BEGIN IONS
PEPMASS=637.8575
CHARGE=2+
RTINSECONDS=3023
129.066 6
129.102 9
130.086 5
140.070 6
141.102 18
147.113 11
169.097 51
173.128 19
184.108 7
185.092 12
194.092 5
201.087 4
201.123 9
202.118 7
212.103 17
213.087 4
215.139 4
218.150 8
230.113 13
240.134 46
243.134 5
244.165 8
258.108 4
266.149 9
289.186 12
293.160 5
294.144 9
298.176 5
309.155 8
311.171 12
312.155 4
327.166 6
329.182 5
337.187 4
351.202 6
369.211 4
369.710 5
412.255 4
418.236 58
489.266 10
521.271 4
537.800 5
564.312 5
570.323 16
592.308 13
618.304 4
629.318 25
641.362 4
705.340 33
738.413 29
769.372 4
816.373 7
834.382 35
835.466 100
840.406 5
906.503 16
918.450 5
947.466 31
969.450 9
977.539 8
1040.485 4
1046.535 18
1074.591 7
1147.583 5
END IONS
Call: SLPAAPPAPASAPK [confident, 99%]
Mods: none
Elemental formula: C58H95N15O17
Precursor error: -2.0 ppm
Intensity explained: 51%
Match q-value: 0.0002
From protein: Lipoyl-binding domain-containing protein (AXG93_1335s1120, A0A176W7L6)
Location: 169-182
Cleavage: one end was not made by the enzyme
Order taken from the database: S1-L2, P9-A12
Explained peaks: 147.11 (y1); 244.17 (y2); 570.32 (y6); 641.36 (y7); 738.41 (y8); 369.71 (y8++); 835.47 (y9); 418.24 (y9++); 906.50 (y10); 977.54 (y11); 1074.59 (y12); 537.80 (y12++); 201.12 (b2); 298.18 (b3); 369.21 (b4); 129.10 (y1-H2O); 130.09 (y1-NH3); 351.20 (b4-H2O); 173.13 (a2); 212.10 (int ASA-H2O); 230.11 (int ASA); 240.13 (int PAA); 266.15 (int APP); 327.17 (int APAS); 337.19 (int PAAP); 521.27 (int PPAPAS)

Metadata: Sample from Marchantia polymorpha. Enzyme used for proteolysis: trypsin. MS instrument: Orbitrap Exploris 480 | fragmentation: HCD.